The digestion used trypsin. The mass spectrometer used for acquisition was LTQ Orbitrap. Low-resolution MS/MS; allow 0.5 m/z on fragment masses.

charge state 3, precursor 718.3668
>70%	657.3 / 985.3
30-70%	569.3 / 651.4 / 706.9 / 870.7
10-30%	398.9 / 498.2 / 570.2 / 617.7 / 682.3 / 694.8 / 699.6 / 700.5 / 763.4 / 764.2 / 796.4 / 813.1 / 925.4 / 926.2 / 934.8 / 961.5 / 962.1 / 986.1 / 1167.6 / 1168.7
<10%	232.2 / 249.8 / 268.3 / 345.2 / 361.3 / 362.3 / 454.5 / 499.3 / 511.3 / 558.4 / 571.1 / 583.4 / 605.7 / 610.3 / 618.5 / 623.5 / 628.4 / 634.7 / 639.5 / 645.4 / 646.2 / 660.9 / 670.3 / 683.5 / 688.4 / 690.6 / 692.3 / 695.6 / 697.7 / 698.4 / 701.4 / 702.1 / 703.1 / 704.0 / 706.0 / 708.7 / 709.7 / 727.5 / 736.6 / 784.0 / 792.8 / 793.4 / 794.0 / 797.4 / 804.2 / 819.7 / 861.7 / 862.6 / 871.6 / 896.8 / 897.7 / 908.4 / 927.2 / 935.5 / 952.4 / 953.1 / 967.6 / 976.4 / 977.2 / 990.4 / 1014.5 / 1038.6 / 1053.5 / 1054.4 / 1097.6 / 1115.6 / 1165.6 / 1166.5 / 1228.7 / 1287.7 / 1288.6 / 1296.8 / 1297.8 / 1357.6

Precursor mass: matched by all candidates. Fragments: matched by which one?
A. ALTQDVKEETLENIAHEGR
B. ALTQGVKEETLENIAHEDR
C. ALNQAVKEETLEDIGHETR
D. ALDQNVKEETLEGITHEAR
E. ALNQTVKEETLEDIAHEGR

ALTQDVKEETLENIAHEGR, choice A.

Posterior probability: 99%
Peak assignments: 232.2 -> y2 | 361.3 -> y3 | 498.2 -> y4 | 569.3 -> y5 | 682.3 -> y6 | 796.4 -> y7 | 398.9 -> y7 2+ | 925.4 -> y8 | 1038.6 -> y9 | 699.6 -> y12 2+ | 763.4 -> y13 2+ | 813.1 -> y14 2+ | 870.7 -> y15 2+ | 934.8 -> y16 2+ | 985.3 -> y17 2+ | 657.3 -> y17 3+ | 694.8 -> y18 3+ | 628.4 -> b6 | 1014.5 -> b9 | 1115.6 -> b10 | 558.4 -> b10 2+ | 1228.7 -> b11 | 1357.6 -> b12 | 961.5 -> b17 2+ | 908.4 -> y8-NH3 | 610.3 -> b6-H2O | 499.3 -> y4 13C | 683.5 -> y6 13C | 797.4 -> y7 13C